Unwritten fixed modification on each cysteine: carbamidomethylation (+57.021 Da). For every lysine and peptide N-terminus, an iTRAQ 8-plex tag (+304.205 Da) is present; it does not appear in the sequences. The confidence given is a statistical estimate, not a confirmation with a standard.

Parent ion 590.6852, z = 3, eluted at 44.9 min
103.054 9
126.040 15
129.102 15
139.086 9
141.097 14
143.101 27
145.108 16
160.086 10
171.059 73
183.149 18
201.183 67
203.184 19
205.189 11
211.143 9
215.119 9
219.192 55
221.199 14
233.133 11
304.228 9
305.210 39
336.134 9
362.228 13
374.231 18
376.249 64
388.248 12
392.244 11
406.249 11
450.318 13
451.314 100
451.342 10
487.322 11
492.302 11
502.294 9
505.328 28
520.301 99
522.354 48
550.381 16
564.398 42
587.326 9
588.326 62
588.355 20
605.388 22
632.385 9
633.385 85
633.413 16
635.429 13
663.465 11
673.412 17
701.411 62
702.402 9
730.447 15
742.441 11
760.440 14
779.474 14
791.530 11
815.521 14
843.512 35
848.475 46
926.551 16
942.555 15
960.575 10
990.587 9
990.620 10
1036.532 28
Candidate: APDIFMGVLAK, secure, 99%
Mods: only the fixed ones
Error: -1.9 ppm
Explained intensity: 34%
Backbone bonds with an ion: 9 of 10
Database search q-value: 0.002
Observed mass: 1769.034 Da
Order not shown by the fragments: P2-D3
Fragment matches:
451.31	y1
522.35	y2
635.43	y3
791.53	y5
376.25	b1
588.33	b3
701.41	b4
848.48	b5
1036.53	b7
505.33	y2-NH3
673.41	a4
336.13	int. FMG
305.21	whole tag

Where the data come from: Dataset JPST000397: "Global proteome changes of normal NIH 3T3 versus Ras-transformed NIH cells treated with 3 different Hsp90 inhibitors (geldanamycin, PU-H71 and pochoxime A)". Species: Mus musculus. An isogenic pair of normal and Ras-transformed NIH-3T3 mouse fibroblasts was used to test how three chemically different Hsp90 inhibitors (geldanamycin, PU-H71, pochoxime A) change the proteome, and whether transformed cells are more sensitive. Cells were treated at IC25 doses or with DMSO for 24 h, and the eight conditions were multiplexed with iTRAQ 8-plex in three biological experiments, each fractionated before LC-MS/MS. Conditions of this sample: material: cultured fibroblast cells; time: 24 h treatment; medium: DMEM with 10% fetal bovine serum; mixed in run: normal NIH-3T3 and Ras-transformed NIH-3T3 cells treated with vehicle (DMSO), geldanamycin, PU-H71 or pochoxime A. The protease here was trypsin. The peptides were measured on TripleTOF 5600.